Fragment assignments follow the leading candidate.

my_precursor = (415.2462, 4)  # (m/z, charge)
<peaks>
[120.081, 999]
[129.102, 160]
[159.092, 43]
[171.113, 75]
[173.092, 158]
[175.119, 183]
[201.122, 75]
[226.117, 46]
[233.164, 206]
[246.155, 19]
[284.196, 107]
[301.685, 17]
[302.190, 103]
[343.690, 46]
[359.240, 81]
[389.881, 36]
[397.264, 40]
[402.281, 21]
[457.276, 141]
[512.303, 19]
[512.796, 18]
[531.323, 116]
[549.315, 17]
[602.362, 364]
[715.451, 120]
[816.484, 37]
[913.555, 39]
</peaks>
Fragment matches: 175.119 y1 +R; 402.281 y3 +VK; 531.323 y4 +E; 602.362 y5 +A; 301.685 y5++; 715.451 y6 +I; 816.484 y7 +T; 913.555 y8 +P; 457.276 y8++; 512.303 y9-H2O++; 512.796 y9-NH3++; 233.164 a2; 226.117 QP internal; 120.081 imm. F
Candidate: FLDKLQPTIAEVKR
Confidence: almost certain, 99%
Modifications: none | Molecular formula: C76H128N20O21 | Monoisotopic mass: 1656.9563 Da | Error: -0.4 ppm | Explained intensity: 71% | Bond coverage: 7 of 13 | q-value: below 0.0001 | From protein: Methyl-accepting chemotaxis transducer (PP_3557, Q88H08) | Location: 428-441 | Organism: Pseudomonas putida | Measured neutral mass: 1656.956 Da | Order taken from the database: F1-Q6, V12-K13

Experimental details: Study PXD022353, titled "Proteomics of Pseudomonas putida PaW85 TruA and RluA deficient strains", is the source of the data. The specimen is from Pseudomonas putida KT2440. Enzymatic digestion was performed using trypsin. The instrument was LTQ Orbitrap XL.